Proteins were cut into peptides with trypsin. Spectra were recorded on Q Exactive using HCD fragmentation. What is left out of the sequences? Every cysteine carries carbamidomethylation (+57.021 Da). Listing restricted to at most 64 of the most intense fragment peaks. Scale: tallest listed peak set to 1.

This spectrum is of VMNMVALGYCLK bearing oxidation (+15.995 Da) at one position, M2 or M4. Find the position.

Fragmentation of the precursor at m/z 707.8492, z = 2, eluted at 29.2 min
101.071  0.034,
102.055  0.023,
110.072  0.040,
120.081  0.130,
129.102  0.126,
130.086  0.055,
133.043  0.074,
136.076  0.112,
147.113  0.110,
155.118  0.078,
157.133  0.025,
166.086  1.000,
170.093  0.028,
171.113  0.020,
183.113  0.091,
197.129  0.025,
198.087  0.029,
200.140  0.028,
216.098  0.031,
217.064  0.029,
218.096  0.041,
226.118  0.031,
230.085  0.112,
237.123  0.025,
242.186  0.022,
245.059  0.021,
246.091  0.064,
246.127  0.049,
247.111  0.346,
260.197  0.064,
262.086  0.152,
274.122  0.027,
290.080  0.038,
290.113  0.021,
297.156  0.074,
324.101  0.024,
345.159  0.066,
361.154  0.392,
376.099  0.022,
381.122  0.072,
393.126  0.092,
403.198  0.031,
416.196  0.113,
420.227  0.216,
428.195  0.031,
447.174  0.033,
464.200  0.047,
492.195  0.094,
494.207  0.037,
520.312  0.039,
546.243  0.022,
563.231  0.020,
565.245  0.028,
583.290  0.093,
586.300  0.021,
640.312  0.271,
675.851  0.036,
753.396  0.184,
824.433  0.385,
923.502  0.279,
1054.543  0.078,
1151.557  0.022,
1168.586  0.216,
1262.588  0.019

Supporting ion data: b2+ at 247.111, b3+ at 361.154 and y10+ at 1168.586. Fit: M2, not M4. The site turns out to be M2: VM(+15.99)NMVALGYCLK.

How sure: 99%
Peak annotations: y1+ 147.113; y2+ 260.197; y3+ 420.227; y4+ 583.290; y5+ 640.312; y6+ 753.396; y7+ 824.433; y8+ 923.502; y9+ 1054.543; y10+ 1168.586; b2+ 247.111; b3+ 361.154; b4+ 492.195; y1-H2O+ 129.102; y1-NH3+ 130.086; y2-H2O+ 242.186; y3-NH3+ 403.198; y10-NH3+ 1151.557; b2-CH4SO+ 183.113; b3-CH4SO+ 297.156; b4-CH4SO+ 428.195; a4+ 464.200; parent-CH4SO++ 675.851; int(VA) 171.113; int(NM-CO) 218.096; int(NM) 246.091; int(CL-CO) 246.127; int(M(+15.99)N) 262.086; int(CL) 274.122; int(YC) 324.101; int(NMV) 345.159; int(GYC) 381.122; int(M(+15.99)NM) 393.126; int(NMVA) 416.196; int(LGYC) 494.207; Imm-C(cam) 133.043; Imm-Y 136.076